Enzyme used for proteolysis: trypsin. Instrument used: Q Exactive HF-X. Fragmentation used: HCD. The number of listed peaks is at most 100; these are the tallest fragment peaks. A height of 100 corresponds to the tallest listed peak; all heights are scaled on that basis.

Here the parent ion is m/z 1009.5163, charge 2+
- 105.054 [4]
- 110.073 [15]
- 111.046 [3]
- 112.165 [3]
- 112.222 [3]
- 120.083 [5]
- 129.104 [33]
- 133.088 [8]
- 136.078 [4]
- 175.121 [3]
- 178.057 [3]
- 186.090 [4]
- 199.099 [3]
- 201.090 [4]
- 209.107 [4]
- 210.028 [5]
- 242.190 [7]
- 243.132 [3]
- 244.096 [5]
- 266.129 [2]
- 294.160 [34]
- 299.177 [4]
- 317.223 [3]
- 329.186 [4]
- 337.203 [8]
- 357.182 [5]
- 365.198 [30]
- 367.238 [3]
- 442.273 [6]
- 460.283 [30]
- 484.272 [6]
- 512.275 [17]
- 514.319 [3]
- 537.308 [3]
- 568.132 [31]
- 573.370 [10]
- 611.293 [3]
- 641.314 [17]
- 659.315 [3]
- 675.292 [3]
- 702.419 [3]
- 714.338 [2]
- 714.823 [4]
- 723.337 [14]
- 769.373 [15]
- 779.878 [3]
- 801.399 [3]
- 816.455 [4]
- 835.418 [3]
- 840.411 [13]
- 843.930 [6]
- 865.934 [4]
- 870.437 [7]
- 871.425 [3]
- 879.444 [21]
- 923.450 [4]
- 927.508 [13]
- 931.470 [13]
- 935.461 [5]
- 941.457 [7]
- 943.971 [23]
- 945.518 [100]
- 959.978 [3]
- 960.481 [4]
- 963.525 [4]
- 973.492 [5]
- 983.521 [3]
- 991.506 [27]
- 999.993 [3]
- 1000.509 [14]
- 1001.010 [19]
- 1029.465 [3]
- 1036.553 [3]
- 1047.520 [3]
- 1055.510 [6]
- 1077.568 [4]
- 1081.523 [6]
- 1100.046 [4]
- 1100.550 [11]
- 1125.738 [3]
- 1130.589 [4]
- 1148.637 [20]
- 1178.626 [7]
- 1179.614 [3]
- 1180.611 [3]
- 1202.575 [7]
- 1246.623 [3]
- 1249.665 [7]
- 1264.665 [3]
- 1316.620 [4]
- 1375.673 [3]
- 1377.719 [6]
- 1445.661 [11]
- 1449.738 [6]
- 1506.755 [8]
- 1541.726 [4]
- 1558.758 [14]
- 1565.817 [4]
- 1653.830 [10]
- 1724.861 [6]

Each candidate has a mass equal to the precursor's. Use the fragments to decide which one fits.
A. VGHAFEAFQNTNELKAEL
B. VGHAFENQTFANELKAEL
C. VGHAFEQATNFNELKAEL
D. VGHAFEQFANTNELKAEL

VGHAFEQATNFNELKAEL, listed as C. The matched b and y ions number 21 for A, 21 for B, 29 for C and 23 for D.

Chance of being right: 99%
Fragment ions:
| m/z | ion |
|---|---|
| 110.073 | H immonium |
| 120.083 | F immonium |
| 129.104 | a2 |
| 201.090 | int AE |
| 209.107 | int HA |
| 242.190 | int LK |
| 244.096 | int NE |
| 266.129 | int GHA |
| 294.160 | b3 |
| 329.186 | int KAE |
| 337.203 | a4 |
| 357.182 | int NEL |
| 365.198 | b4 |
| 442.273 | y4-H2O |
| 460.283 | y4 |
| 484.272 | a5 |
| 512.275 | b5 |
| 573.370 | y5 |
| 641.314 | b6 |
| 702.419 | y6 |
| 714.338 | b13-H2O^2+ |
| 714.823 | b13-NH3^2+ |
| 723.337 | b13^2+ |
| 769.373 | b7 |
| 779.878 | b14^2+ |
| 816.455 | y7 |
| 835.418 | b15-NH3^2+ |
| 840.411 | b8 |
| 843.930 | b15^2+ |
| 870.437 | b16-H2O^2+ |
| 879.444 | b16^2+ |
| 923.450 | b9-H2O |
| 931.470 | y16^2+ |
| 935.461 | b17-NH3^2+ |
| 941.457 | b9 |
| 943.971 | b17^2+ |
| 945.518 | y8-H2O |
| 959.978 | y17^2+ |
| 960.481 | y17^2+ isotope |
| 963.525 | y8 |
| 1000.509 | precursor-H2O^2+ |
| 1001.010 | precursor-NH3^2+ |
| 1055.510 | b10 |
| 1077.568 | y9 |
| 1178.626 | y10 |
| 1202.575 | b11 |
| 1249.665 | y11 |
| 1316.620 | b12 |
| 1377.719 | y12 |
| 1445.661 | b13 |
| 1506.755 | y13 |
| 1541.726 | b14-NH3 |
| 1558.758 | b14 |
| 1653.830 | y14 |
| 1724.861 | y15 |